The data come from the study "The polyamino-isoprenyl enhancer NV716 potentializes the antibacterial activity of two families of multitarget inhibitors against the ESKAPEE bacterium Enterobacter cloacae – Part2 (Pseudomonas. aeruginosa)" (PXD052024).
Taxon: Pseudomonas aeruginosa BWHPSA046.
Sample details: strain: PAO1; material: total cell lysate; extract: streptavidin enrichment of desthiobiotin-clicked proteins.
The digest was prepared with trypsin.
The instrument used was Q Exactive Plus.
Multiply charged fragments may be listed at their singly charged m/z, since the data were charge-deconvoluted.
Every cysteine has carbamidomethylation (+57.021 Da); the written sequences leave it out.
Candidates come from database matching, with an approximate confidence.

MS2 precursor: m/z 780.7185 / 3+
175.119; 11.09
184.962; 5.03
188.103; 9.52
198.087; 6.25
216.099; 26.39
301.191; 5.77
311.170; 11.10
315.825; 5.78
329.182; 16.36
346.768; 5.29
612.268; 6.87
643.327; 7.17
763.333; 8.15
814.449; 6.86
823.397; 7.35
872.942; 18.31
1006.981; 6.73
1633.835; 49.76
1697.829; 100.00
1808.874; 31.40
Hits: {"NTLWQPGTDHAGIATQM(+15.99)VVER": "55%", "another sequence or form": "45%"}
Measured neutral mass: 2339.134 Da
Peak assignments: 175.119 = y1; 188.103 = a2; 198.087 = b2-H2O; 216.099 = b2; 301.191 = a3; 311.170 = b3-H2O; 329.182 = b3; 643.327 = b5; 814.449 = y7-CH4SO; 1633.835 = y16-CH4SO; 1697.829 = y16; 1808.874 = y17-NH3